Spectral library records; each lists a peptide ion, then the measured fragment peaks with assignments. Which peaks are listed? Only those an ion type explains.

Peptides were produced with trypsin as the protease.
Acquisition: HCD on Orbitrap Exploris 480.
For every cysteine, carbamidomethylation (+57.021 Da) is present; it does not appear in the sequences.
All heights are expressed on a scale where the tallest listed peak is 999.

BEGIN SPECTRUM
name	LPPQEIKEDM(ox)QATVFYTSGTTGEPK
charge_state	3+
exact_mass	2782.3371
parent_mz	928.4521
m/z & Intensity & Annotation \\
120.08 & 84 & F immonium \\
129.10 & 101 & y1-H2O \\
136.08 & 99 & Y immonium \\
147.11 & 76 & y1 \\
183.15 & 835 & a2 \\
211.14 & 523 & b2 \\
226.12 & 84 & internal PQ \\
226.15 & 87 & y2-H2O \\
244.17 & 543 & y2 \\
323.17 & 59 & internal PPQ \\
430.23 & 106 & y4 \\
452.21 & 93 & internal PPQE \\
468.25 & 103 & internal PQEI \\
531.28 & 126 & y5 \\
565.30 & 231 & b5 \\
632.33 & 69 & y6 \\
678.38 & 163 & b6 \\
689.35 & 213 & y7 \\
740.36 & 169 & b13-H2O++ \\
776.38 & 343 & y8 \\
877.43 & 582 & y9 \\
1022.48 & 62 & y10-H2O \\
1040.49 & 662 & y10 \\
1169.54 & 72 & y11-H2O \\
1170.55 & 77 & y11-H2O M+1 \\
1187.56 & 999 & y11 \\
1255.11 & 134 & y23-CH4SO++ \\
1286.63 & 287 & y12 \\
1287.11 & 290 & y23++ \\
1287.62 & 719 & y23++ M+1 \\
1387.67 & 391 & y13 \\
1458.71 & 115 & y14 \\
END SPECTRUM
Reliability: high

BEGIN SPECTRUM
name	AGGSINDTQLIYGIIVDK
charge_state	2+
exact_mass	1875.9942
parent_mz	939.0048
m/z & Intensity & Annotation \\
129.07 & 142 & b2 \\
129.10 & 661 & y1-H2O \\
130.09 & 276 & y1-NH3 \\
136.08 & 999 & Y immonium \\
147.11 & 444 & y1 \\
173.13 & 186 & internal SI-CO \\
185.17 & 186 & internal IV-CO \\
186.09 & 156 & b3 \\
199.18 & 152 & internal LI-CO \\
201.12 & 208 & internal SI \\
202.08 & 141 & internal GGS \\
213.16 & 152 & internal IV \\
227.18 & 151 & internal LI \\
228.13 & 158 & internal IN \\
255.11 & 534 & b4-H2O \\
262.14 & 421 & y2 \\
273.12 & 402 & b4 \\
334.18 & 141 & internal IYG \\
361.21 & 432 & y3 \\
368.19 & 260 & b5-H2O \\
447.26 & 144 & internal LIYG \\
474.29 & 474 & y4 \\
644.40 & 469 & y6 \\
807.47 & 678 & y7 \\
920.55 & 490 & y8 \\
957.48 & 162 & b10 \\
1033.63 & 327 & y9 \\
1161.68 & 194 & y10 \\
1262.72 & 304 & y11 \\
1377.76 & 286 & y12 \\
1491.80 & 494 & y13 \\
END SPECTRUM
Reliability: high

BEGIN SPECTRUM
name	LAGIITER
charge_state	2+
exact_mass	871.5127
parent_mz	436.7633
m/z & Intensity & Annotation \\
129.07 & 28 & internal AG \\
143.12 & 148 & internal GI-CO \\
157.13 & 551 & a2 \\
158.09 & 104 & y1-NH3 \\
171.11 & 25 & internal GI \\
175.12 & 672 & y1 \\
185.13 & 338 & b2 \\
197.13 & 57 & internal IT-H2O \\
214.15 & 34 & a3 \\
215.14 & 49 & internal IT \\
242.15 & 266 & b3 \\
304.16 & 26 & y2 \\
327.24 & 89 & a4 \\
355.24 & 24 & b4 \\
388.18 & 65 & y3-NH3 \\
405.21 & 169 & y3 \\
518.29 & 491 & y4 \\
631.38 & 90 & y5 \\
688.40 & 999 & y6 \\
759.44 & 553 & y7 \\
END SPECTRUM
Reliability: high

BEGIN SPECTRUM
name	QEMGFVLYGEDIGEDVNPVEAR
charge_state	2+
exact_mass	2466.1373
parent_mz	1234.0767
m/z & Intensity & Annotation \\
120.08 & 176 & F immonium \\
136.08 & 48 & Y immonium \\
175.12 & 152 & y1 \\
230.11 & 95 & a2 \\
240.10 & 82 & b2-H2O \\
241.08 & 44 & b2-NH3 \\
246.16 & 317 & y2 \\
258.11 & 264 & b2 \\
304.17 & 82 & internal GFV \\
336.14 & 98 & internal MGF \\
371.14 & 46 & b3-H2O \\
372.12 & 133 & b3-NH3 \\
375.20 & 114 & y3 \\
389.15 & 118 & b3 \\
417.25 & 48 & internal GFVL \\
428.16 & 62 & b4-H2O \\
429.14 & 375 & b4-NH3 \\
435.21 & 68 & internal MGFV \\
446.17 & 79 & b4 \\
565.24 & 97 & a5 \\
571.32 & 424 & y5 \\
575.23 & 104 & b5-H2O \\
576.21 & 443 & b5-NH3 \\
593.24 & 147 & b5 \\
664.31 & 66 & a6 \\
668.33 & 45 & y6-NH3 \\
674.29 & 96 & b6-H2O \\
675.28 & 305 & b6-NH3 \\
685.36 & 219 & y6 \\
692.31 & 127 & b6 \\
784.43 & 341 & y7 \\
787.38 & 64 & b7-H2O \\
788.37 & 101 & b7-NH3 \\
805.39 & 70 & b7 \\
899.46 & 160 & y8 \\
1028.50 & 81 & y9 \\
1085.52 & 566 & y10 \\
1198.60 & 393 & y11 \\
1225.07 & 115 & precursor-H2O++ \\
1225.57 & 239 & precursor-H2O++ M+1 \\
1313.63 & 280 & y12 \\
1442.68 & 153 & y13 \\
1481.68 & 46 & y14-H2O \\
1482.68 & 47 & y14-NH3 \\
1499.70 & 999 & y14 \\
1662.77 & 825 & y15 \\
1775.85 & 648 & y16 \\
1874.92 & 183 & y17 \\
2079.01 & 59 & y19 \\
END SPECTRUM
Reliability: high

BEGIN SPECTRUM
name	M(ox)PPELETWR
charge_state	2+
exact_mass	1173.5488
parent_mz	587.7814
m/z & Intensity & Annotation \\
158.09 & 35 & y1-NH3 \\
159.09 & 64 & W immonium \\
175.12 & 197 & y1 \\
181.10 & 187 & b2-CH4SO \\
199.11 & 89 & internal PE-CO \\
215.14 & 58 & internal EL-CO \\
217.10 & 284 & a2 \\
227.10 & 116 & internal PE \\
243.13 & 39 & internal EL \\
245.10 & 47 & b2 \\
462.25 & 104 & y3 \\
465.74 & 196 & y7++ \\
514.26 & 258 & y8++ \\
555.78 & 592 & precursor-CH4SO++ \\
578.77 & 52 & precursor-H2O++ \\
591.29 & 117 & y4 \\
704.37 & 269 & y5 \\
815.40 & 46 & y6-H2O \\
833.41 & 249 & y6 \\
913.45 & 41 & y7-NH3 \\
930.47 & 999 & y7 \\
1027.52 & 171 & y8 \\
END SPECTRUM
Reliability: high